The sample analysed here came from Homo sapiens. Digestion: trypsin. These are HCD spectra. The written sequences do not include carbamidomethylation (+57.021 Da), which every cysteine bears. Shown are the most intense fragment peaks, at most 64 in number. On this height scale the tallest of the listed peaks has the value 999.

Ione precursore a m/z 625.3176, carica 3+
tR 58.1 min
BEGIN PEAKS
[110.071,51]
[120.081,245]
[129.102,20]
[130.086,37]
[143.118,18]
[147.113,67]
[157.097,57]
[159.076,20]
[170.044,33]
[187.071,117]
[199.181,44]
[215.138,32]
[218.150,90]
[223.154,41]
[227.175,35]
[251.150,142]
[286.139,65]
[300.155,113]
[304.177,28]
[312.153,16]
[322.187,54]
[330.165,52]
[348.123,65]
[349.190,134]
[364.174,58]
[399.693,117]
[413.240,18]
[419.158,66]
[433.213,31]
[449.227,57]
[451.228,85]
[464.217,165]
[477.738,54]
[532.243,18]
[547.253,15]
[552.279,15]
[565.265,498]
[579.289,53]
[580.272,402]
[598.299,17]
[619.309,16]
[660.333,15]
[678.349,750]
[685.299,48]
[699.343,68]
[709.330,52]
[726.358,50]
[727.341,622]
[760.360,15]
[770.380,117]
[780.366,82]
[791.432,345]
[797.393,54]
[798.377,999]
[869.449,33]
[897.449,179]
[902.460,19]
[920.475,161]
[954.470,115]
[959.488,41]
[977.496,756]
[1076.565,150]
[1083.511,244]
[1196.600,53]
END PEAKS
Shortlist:
1. HLAEQ(deam)FAVGEIITDMAK | 0.99
Modified residues: deamidation on Q5
Formula: C83H132N20O27S
Monoisotopic mass: 1872.9292 Da
Precursor error: +1.0 ppm
Cleavages seen: 15 of 16
Protein match: Serine/threonine-protein kinase VRK1 (VRK1, Q99986)
Protein's organism: Homo sapiens
Neutral mass: 1872.931 Da
Residues the ladder does not order: H1-L2
Annotated peaks: 798.377 -> b7 | 977.496 -> y9 | 678.349 -> y6 | 727.341 -> b6 | 565.265 -> y5 | 580.272 -> b5 | 791.432 -> y7 | 120.081 -> Imm-F | 1083.511 -> b10 | 897.449 -> b8 | 464.217 -> y4 | 920.475 -> y8 | 1076.565 -> y10 | 251.150 -> b2 | 349.190 -> y3 | 399.693 -> b7 2+ | 187.071 -> int(GE) | 770.380 -> a7 | 954.470 -> b9 | 300.155 -> int(GEI) | 218.150 -> y2 | 451.228 -> b4 | 780.366 -> b7-H2O | 699.343 -> a6 | 147.113 -> y1 | 419.158 -> int(TDMA) | 348.123 -> int(TDM) | 286.139 -> int(VGE) | 364.174 -> b6 2+ | 449.227 -> b8 2+ | 157.097 -> int(VG) | 322.187 -> b3 | 477.738 -> b9 2+ | 1196.600 -> b11 | 709.330 -> b6-H2O | 330.165 -> int(ITD) | 110.071 -> Imm-H | 199.181 -> int(II-CO) | 959.488 -> y9-H2O | 223.154 -> a2 | 130.086 -> y1-NH3 | 227.175 -> int(II) | 869.449 -> a8 | 215.138 -> int(IT) | 304.177 -> b3-H2O | 129.102 -> y1-H2O | 159.076 -> int(GE-CO) | 902.460 -> y8-H2O | 413.240 -> int(GEII) | 312.153 -> int(ITD-H2O) | 619.309 -> precursor-H2O 3+ | 547.253 -> y5-H2O | 552.279 -> a5 | 660.333 -> y6-H2O